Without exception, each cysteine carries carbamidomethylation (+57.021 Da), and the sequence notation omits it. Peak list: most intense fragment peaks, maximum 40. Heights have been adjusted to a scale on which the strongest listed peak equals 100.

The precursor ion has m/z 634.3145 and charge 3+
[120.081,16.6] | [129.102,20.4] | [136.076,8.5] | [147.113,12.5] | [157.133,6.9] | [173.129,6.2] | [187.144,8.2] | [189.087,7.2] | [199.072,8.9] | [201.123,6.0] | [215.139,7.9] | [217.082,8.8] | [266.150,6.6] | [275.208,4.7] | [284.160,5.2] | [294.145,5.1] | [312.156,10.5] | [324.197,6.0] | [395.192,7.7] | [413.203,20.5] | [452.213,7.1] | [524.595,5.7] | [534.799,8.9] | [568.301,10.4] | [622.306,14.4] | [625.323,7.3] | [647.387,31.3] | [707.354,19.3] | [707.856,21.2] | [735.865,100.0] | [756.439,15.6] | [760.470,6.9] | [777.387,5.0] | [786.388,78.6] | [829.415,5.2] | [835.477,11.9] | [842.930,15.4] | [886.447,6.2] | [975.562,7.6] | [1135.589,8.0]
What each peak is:
120.081  immonium F
129.102  y1-H2O
147.113  y1
173.129  int. SL-CO
187.144  int. LT-CO
189.087  a2
199.072  b2-H2O
201.123  int. SL
215.139  int. LT
217.082  b2
275.208  y2
312.156  b3-H2O
324.197  y5++
413.203  b4-H2O
524.595  y13+++
568.301  y9++
647.387  y5
707.354  y11++
707.856  y11++ 13C
735.865  y12++
760.470  y6
777.387  y13-H2O++
786.388  y13++
842.930  y14++
886.447  y15++
975.562  y8
1135.589  y9
Rank 1: ESLTGFMCSQLPQFKK
ID confidence: 99%
Other possibilities: none
Monoisotopic mass: 1899.9223 Da | Mass error: -0.3 ppm | Intensity explained: 81% | Residues the ladder does not order: F6-M7, S9-Q10, P12-F14

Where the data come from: Conditions of this sample: run type: standard. Fragmentation: HCD. Material: synthetic peptides.